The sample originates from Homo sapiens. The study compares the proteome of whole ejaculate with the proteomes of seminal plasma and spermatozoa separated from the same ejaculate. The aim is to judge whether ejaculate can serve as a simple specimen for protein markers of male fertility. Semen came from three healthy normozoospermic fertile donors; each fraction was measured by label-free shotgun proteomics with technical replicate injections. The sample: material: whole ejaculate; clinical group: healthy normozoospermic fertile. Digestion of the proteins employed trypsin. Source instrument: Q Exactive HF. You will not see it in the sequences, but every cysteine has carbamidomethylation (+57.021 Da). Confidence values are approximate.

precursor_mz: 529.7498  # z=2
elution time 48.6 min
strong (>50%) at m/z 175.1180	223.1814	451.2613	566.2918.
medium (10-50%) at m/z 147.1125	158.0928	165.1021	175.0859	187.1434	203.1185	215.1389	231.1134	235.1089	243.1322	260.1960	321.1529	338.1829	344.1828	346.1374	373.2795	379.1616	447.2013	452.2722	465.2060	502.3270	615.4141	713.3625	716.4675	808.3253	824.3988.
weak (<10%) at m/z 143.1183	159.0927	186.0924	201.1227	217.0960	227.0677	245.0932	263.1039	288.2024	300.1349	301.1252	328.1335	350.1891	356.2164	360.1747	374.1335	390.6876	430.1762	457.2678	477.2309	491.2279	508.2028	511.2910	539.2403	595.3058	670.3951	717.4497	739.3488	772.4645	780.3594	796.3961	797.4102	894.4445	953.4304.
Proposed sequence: DFT(-h2o)FDLYR, probability 0.75 or D(-h2o)FTFDLYR, probability 0.15
Protein's organism: Homo sapiens; Precursor neutral mass: 1057.485 Da
Ion assignments (first sequence): y1-NH3 (158.0928), y1 (175.1180), a2 (235.1089), b2-H2O (245.0932), b2 (263.1039), y2-NH3 (321.1529), b3-H2O (328.1335), y2 (338.1829), b3 (346.1374), y3 (451.2613), y4 (566.2918), y5 (713.3625), y6 (796.3961)